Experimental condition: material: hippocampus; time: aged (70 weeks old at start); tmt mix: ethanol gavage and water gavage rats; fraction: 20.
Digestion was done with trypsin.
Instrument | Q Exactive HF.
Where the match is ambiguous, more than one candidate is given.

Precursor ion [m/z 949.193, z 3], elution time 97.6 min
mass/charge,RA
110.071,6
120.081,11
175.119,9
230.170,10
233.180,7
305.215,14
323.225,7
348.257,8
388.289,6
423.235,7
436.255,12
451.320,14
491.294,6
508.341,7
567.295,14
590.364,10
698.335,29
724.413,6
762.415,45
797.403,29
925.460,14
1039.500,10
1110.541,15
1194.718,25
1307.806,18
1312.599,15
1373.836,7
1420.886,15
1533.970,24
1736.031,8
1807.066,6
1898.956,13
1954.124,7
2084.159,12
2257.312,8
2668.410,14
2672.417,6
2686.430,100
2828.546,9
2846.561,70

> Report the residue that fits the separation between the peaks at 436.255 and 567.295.
Observed difference: 131.040. Matching residue: methionine (M). Residue mass: 131.040.

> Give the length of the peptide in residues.
The peptide has 19 residues.

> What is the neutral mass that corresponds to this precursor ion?
2844.557 Da; that is (m/z − 1.00728) times 3.

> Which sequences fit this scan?
[TMTpro]-MMMVQNASDLLIK[TMTpro]PLETFR (0.99)

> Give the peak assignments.
175.12 [y1], 423.24 [y3], 762.42 [y6], 1194.72 [y7], 1307.81 [y8], 1420.89 [y9], 1533.97 [y10], 1736.03 [y12], 1807.07 [y13], 436.26 [b1], 567.30 [b2], 698.34 [b3], 797.40 [b4], 925.46 [b5], 1039.50 [b6], 1110.54 [b7], 1312.60 [b9], 2084.16 [b13], 120.08 [F immonium], 305.22 [cleaved tag]

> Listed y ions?
y1, y3, y6, y7, y8, y9, y10, y12 and y13.

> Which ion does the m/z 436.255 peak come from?
m/z 436.255 = b1; the first residue (M), charge 1+.

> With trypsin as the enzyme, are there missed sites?
Missed cleavages: none.